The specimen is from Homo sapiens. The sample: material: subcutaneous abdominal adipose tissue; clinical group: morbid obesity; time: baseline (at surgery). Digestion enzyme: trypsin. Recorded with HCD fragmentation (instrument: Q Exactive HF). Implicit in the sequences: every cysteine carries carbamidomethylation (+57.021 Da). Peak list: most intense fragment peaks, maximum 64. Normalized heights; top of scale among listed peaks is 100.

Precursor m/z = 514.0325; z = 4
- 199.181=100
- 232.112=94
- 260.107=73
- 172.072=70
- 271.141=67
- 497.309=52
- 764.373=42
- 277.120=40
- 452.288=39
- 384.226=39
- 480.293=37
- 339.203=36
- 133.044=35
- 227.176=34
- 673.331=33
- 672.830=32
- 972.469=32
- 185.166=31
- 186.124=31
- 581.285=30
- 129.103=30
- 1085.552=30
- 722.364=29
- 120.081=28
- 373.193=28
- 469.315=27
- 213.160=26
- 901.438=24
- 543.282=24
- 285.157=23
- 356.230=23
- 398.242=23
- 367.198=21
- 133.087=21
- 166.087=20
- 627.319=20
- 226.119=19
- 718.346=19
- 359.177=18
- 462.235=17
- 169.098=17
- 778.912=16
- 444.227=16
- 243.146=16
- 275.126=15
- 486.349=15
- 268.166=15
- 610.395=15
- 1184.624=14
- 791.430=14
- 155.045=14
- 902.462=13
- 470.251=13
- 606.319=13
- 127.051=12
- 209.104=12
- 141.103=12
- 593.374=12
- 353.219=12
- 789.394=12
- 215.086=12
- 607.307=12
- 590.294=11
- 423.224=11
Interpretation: LLGNVLVCVLAHHFGKEF
Reliability: 99%
Modified residues: only the fixed ones; Calculated monoisotopic mass: 2052.0979 Da; Precursor error: +1.5 ppm; Share of listed intensity explained: 73%; Source protein: Hemoglobin subunit beta (HBB, P68871); Location: 106-123; Organism: Homo sapiens; Termini: one end was not made by the enzyme; Order not shown by the fragments: G3-N4, F14-G15, K16-E17
Peak identities: {"y1": 166.087, "y3": 423.224, "y5": 627.319, "y6": 764.373, "y7": 901.438, "y8": 972.469, "y9": 1085.552, "y9²⁺": 543.282, "y10": 1184.624, "y11²⁺": 672.830, "y12²⁺": 722.364, "y13²⁺": 778.912, "b2": 227.176, "b4": 398.242, "b5": 497.309, "b6": 610.395, "y2-H2O": 277.120, "y4-H2O": 462.235, "y4-NH3²⁺": 232.112, "b6-NH3": 593.374, "a2": 199.181, "a5": 469.315, "int. GN": 172.072, "int. VL-CO": 185.166, "int. GK": 186.124, "int. AH": 209.104, "int. VL": 213.160, "int. VC": 260.107, "int. GNV": 271.141, "int. HH": 275.126, "int. LGN": 285.157, "int. VCV": 359.177, "int. LVC": 373.193, "int. LGNV": 384.226, "int. CVLA": 444.227, "int. HFGK": 470.251, "Imm-F": 120.081, "Imm-C(cam)": 133.044, "y11²⁺ M+1": 673.331}